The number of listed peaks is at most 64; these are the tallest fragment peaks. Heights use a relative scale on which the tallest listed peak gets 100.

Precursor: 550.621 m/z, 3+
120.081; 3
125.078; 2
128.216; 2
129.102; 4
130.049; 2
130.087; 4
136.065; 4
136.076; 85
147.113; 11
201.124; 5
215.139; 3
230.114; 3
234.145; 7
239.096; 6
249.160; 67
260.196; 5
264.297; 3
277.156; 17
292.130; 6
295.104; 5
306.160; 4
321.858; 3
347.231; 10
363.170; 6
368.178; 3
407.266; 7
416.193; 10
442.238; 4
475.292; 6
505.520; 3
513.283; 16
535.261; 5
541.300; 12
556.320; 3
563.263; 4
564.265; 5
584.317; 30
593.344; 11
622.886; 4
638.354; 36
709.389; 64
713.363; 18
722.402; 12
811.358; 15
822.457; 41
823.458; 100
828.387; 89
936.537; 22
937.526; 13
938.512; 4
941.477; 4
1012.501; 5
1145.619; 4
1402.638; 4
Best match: [Carbamyl]-RIEAAEDIAYQLSK (70%)
Peak identities: 129.102 = y1-18; 130.087 = y1-17; 136.076 = Imm-Y; 147.113 = y1; 201.124 = int. LS; 234.145 = y2; 292.130 = int. YQ; 347.231 = y3; 363.170 = int. AYQ; 442.238 = b3; 475.292 = y4; 513.283 = b4; 556.320 = a5; 584.317 = b5; 638.354 = y5; 709.389 = y6; 713.363 = b6; 811.358 = b7-17; 822.457 = y7; 828.387 = b7; 941.477 = b8; 1012.501 = b9

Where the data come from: The study covers Spodoptera frugiperda and Trichoplusia ni. Sample details: strain: High Five; material: cells; extract: tryptic peptides, high pH reversed-phase prefractionated; method: MaxQuant Andromeda peak list, HCD FTMS. The protease here was trypsin. Note that fragments of known charge are reported as if singly charged.